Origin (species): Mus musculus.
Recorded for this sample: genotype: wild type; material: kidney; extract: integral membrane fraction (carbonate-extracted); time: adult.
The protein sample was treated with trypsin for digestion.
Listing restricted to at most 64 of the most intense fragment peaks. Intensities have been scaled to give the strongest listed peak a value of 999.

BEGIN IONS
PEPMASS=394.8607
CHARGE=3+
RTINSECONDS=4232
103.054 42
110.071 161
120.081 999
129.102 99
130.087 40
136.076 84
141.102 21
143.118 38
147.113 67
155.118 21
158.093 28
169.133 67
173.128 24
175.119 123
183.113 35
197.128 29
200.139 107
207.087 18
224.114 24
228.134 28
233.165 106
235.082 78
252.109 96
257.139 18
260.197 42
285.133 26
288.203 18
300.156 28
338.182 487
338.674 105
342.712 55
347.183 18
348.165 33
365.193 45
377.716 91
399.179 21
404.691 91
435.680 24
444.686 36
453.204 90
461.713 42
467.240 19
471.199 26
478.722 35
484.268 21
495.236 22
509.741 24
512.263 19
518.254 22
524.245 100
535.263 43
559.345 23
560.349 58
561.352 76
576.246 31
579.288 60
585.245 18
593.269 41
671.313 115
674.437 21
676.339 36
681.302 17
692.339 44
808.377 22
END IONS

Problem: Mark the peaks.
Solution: y1+ at 175.119; y2+ at 338.182; y3+ at 453.204; y4+ at 524.245; y5+ at 671.313; y6+ at 808.377; y6++ at 404.691; y7++ at 461.713; y8++ at 518.254; b4+ at 512.263; y1-NH3+ at 158.093; y8-NH3++ at 509.741; b4-NH3+ at 495.236; a2+ at 233.165; a4+ at 484.268; internal-LN-CO at 200.139; internal-NH-CO at 224.114; internal-LN at 228.134; internal-NH at 252.109; internal-HF-CO at 257.139; internal-HF at 285.133; internal-LNH at 365.193; internal-NHF at 399.179; internal-HFAN(deam) at 471.199; imm. H at 110.071; imm. F at 120.081; imm. Y at 136.076

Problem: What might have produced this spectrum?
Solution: FLNHFAN(deam)YR - 0.99

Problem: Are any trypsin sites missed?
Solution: Count: 0.

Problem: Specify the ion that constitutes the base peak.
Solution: mz=120.081; ion=imm. F; description=the immonium ion of phenylalanine

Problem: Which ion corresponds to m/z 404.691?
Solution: m/z 404.691 is labelled y6++, which refers to the last 6 residues (HFANYR), charge 2+.